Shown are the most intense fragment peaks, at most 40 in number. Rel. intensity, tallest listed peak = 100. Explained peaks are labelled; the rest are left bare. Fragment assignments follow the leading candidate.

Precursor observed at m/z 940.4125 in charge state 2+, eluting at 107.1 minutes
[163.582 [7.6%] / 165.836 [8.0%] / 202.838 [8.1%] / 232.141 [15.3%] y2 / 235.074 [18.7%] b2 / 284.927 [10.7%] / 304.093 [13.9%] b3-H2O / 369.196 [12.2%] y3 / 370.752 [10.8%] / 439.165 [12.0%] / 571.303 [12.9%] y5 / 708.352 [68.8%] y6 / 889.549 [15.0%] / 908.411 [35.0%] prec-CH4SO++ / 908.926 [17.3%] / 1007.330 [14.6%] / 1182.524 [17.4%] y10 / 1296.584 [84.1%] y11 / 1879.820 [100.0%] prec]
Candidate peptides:
1. M[+15.9949]SSYVNC[+57.0215]NTVHTTHGR (good, 90%)
Modified residues: oxidation on M1 and carbamidomethylation on C7; Theoretical neutral mass: 1878.8101 Da; Mass error: +0.2 ppm; Explained intensity: 78%; Bonds covered: 7 of 15; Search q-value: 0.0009; Neutral mass: 1878.810 Da

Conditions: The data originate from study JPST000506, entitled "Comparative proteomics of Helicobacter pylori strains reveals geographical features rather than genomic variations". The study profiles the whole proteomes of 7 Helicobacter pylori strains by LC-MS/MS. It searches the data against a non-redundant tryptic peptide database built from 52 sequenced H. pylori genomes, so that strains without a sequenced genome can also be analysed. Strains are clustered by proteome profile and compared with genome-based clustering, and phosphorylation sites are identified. Conditions of this sample: organism: Helicobacter pylori. Protease for the digest: trypsin.